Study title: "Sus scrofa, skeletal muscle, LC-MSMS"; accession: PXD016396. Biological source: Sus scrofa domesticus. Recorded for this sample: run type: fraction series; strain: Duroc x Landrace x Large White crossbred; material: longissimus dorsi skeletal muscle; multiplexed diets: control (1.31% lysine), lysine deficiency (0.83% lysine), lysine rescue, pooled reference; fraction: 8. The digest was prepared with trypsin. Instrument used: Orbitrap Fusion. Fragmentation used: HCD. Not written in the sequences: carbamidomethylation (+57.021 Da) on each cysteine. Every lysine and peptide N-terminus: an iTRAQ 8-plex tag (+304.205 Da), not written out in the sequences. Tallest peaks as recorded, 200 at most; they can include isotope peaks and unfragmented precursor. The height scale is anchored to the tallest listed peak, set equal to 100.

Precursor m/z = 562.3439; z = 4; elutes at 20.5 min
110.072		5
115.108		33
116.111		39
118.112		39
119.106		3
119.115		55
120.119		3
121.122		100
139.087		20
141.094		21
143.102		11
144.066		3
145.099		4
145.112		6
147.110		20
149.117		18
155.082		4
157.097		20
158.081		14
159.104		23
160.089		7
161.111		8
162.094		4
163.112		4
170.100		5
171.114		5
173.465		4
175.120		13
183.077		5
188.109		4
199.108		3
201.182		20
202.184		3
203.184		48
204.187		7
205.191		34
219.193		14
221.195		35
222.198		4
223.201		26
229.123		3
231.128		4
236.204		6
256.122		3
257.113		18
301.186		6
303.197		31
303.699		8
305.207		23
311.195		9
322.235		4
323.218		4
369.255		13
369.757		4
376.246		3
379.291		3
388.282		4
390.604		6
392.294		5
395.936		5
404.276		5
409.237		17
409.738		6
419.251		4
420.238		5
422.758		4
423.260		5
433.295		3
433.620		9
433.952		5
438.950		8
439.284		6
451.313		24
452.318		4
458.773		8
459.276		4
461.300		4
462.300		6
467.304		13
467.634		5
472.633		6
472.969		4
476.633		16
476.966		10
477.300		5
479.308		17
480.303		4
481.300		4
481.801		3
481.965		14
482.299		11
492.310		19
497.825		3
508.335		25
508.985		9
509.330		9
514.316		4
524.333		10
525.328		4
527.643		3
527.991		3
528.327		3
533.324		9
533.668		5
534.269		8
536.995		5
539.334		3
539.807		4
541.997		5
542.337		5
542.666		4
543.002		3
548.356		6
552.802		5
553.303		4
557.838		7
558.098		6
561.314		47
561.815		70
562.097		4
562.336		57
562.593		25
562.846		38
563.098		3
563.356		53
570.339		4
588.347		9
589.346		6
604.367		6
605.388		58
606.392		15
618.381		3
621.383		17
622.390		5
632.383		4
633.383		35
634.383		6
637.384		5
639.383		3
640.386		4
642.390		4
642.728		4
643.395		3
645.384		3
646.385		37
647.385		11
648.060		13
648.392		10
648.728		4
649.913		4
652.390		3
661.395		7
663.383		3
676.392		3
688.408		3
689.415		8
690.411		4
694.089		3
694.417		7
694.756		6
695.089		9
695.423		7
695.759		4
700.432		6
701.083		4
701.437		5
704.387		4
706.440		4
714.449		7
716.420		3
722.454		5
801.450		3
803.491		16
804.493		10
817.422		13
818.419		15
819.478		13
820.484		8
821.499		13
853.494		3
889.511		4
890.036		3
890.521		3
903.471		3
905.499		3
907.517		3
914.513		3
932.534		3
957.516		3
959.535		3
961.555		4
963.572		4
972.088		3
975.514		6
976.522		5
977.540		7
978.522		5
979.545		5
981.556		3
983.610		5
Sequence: KKEEP(ox)TPGK
Match probability: 45%
Other possibilities: KKEEPTP(ox)GK - 25%
Peak annotations for the first candidate: reporter (115.108) | reporter (116.111) | reporter (118.112) | reporter (119.106) | reporter (119.115) | reporter (120.119) | reporter (121.122) | y3^2 (303.197) | y3^2 M+1 (303.699) | whole tag (305.207) | b1^2 (369.255) | b1^2 M+1 (369.757) | b2^3 (390.604) | b3^3 (433.620) | b3^3 M+1 (433.952) | y1 (451.313) | y1 M+1 (452.318) | b4^3 (476.633) | b4^3 M+1 (476.966) | b4^3 M+2 (477.300) | y2 (508.335) | b5^3 (514.316) | precursor-H2O^4 (557.838) | y3 (605.388) | y3 M+1 (606.392) | y4-NH3 (689.415) | y4 (706.440) | b4^2 (714.449) | y5 (819.478) | y5 M+1 (820.484) | b6^2 (821.499) | b8-H2O^2 (889.511)